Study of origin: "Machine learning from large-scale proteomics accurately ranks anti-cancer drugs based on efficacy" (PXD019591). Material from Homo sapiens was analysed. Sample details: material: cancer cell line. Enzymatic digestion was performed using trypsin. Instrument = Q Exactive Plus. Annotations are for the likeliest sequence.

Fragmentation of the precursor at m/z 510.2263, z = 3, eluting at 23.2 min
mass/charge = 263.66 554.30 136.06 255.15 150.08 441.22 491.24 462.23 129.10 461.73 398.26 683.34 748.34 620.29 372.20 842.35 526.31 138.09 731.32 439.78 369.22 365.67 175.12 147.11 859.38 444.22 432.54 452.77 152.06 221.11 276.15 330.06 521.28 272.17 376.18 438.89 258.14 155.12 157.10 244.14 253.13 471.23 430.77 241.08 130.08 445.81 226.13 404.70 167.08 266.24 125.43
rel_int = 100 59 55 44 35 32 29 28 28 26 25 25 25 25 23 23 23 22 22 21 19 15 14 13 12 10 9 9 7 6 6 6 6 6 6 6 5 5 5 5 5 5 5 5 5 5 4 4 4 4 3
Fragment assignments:
y1-H2O+ 129.10
y1+ 147.11
b4-H3PO4++ 221.11
b2-H2O+ 226.13
b2+ 244.14
y2-H2O+ 258.14
y2+ 276.15
y6-H2O++ 365.67
b3+ 372.20
b4-H3PO4+ 441.22
y4+ 491.24
b5-H3PO4+ 554.30
y5+ 620.29
b6-H3PO4+ 683.34
y6-NH3+ 731.32
y6+ 748.34
y7-H2O+ 859.38
Candidate peptides:
* RSQS[+79.9663]IEQESQEK	0.98
Modifications: phosphorylation on S4; Elemental formula: C57H98N19O28P; Theoretical neutral mass: 1527.6566 Da; Precursor mass error: +0.3 ppm; Matched intensity: 38%; Bond coverage: 7 of 11; Species: Homo sapiens; Stretches of unproven order: R1-S2, S4-E6, S9-Q10